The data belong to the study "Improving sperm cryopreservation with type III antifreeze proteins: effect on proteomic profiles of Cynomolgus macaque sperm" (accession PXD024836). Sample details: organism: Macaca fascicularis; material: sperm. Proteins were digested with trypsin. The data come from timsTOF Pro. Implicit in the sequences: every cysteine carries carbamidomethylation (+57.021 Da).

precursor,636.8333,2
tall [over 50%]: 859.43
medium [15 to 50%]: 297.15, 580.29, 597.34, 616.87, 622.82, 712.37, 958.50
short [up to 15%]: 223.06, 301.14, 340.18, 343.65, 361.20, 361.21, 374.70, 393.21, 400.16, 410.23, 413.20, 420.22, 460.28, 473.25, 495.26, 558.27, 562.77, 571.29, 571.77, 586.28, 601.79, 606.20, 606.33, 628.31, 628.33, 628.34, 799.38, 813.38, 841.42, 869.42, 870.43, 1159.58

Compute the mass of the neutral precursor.
Taking the proton mass 1.00728 off the m/z and then multiplying by 2 gives 1271.652 Da.

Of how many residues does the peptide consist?
The peptide has 11 residues.

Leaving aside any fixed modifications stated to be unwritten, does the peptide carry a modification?
None to report.

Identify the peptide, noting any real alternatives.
{"LSNVFDHVVSR": 0.99}

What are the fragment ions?
297.15 (b3-H2O), 361.21 (y3), 400.16 (int. FDH), 460.28 (y4), 571.29 (y10-H2O++), 571.77 (y10-NH3++), 580.29 (y10++), 597.34 (y5), 712.37 (y6), 813.38 (b7), 841.42 (y7-H2O), 859.43 (y7), 958.50 (y8), 1159.58 (y10)

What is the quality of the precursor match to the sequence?
m/z (calc) = 636.8384; error = -8.0 ppm.

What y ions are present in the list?
y3, y4, y5, y6, y7, y8 and y10.

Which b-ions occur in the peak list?
b7.